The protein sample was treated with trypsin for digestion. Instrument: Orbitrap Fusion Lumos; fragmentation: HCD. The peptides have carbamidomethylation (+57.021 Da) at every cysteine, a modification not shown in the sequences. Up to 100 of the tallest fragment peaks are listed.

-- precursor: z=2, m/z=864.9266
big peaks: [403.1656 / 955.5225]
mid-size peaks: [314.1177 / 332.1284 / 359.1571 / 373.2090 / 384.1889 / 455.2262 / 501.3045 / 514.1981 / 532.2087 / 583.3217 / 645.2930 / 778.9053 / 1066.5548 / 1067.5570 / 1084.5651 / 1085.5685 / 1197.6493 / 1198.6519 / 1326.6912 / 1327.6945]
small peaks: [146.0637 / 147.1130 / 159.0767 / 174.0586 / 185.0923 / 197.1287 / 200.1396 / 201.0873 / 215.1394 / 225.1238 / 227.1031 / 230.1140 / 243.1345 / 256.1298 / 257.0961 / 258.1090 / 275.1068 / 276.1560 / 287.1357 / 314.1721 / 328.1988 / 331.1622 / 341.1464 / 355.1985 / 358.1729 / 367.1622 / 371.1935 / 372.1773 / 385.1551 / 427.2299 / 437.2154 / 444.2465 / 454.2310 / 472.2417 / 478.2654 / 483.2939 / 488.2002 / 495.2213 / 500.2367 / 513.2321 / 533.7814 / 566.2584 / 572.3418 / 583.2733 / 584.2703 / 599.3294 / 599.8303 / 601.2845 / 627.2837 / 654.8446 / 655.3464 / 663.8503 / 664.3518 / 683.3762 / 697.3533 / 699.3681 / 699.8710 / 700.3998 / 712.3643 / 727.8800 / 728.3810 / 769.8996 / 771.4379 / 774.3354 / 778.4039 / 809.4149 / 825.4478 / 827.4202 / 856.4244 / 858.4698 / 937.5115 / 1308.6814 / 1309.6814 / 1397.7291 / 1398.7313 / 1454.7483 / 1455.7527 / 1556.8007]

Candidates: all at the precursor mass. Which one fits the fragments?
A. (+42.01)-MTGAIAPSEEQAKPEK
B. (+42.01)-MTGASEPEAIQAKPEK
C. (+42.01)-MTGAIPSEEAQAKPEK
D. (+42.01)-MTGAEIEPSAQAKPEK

(+42.01)-MTGAEIEPSAQAKPEK, option D. Matches among the b and y ions: 17 for A, 17 for B, 18 for C and 27 for D.

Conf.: 99%
Peak labels: {"147.11": "y(1)", "276.16": "y(2)", "373.21": "y(3)", "501.30": "y(4)", "572.34": "y(5)", "700.40": "y(6)", "771.44": "y(7)", "858.47": "y(8)", "955.52": "y(9)", "478.27": "y(9)^2", "1084.57": "y(10)", "1197.65": "y(11)", "599.33": "y(11)^2", "1326.69": "y(12)", "663.85": "y(12)^2", "1397.73": "y(13)", "699.37": "y(13)^2", "1454.75": "y(14)", "727.88": "y(14)^2", "778.40": "y(15)^2", "174.06": "b(1)", "275.11": "b(2)", "332.13": "b(3)", "403.17": "b(4)", "532.21": "b(5)", "645.29": "b(6)", "774.34": "b(7)", "355.20": "y(3)-H2O", "483.29": "y(4)-H2O", "683.38": "y(6)-NH3", "937.51": "y(9)-H2O", "1066.55": "y(10)-H2O", "533.78": "y(10)-H2O^2", "1308.68": "y(12)-H2O", "654.84": "y(12)-H2O^2", "257.10": "b(2)-H2O", "314.12": "b(3)-H2O", "385.16": "b(4)-H2O", "514.20": "b(5)-H2O", "627.28": "b(6)-H2O", "146.06": "a(1)", "856.42": "parent-NH3^2", "159.08": "internal TG", "185.09": "internal PS", "200.14": "internal AK", "201.09": "internal AE", "215.14": "internal EI-CO", "225.12": "internal EI-H2O", "227.10": "internal EP", "230.11": "internal TGA", "243.13": "internal EI", "256.13": "internal PSA", "258.11": "internal GAE", "287.14": "internal SAQ", "314.17": "internal AEI", "328.20": "internal QAK", "358.17": "internal SAQA", "359.16": "internal TGAE", "371.19": "internal GAEI", "372.18": "internal EIE", "384.19": "internal PSAQ", "455.23": "internal PSAQA", "583.32": "internal PSAQAK", "599.83": "y(11)^2 13C", "655.35": "y(12)-H2O^2 13C", "664.35": "y(12)^2 13C", "699.87": "y(13)^2 13C", "1067.56": "y(10)-H2O 13C", "1085.57": "y(10) 13C", "1198.65": "y(11) 13C", "1309.68": "y(12)-H2O 13C", "1327.69": "y(12) 13C", "1398.73": "y(13) 13C"}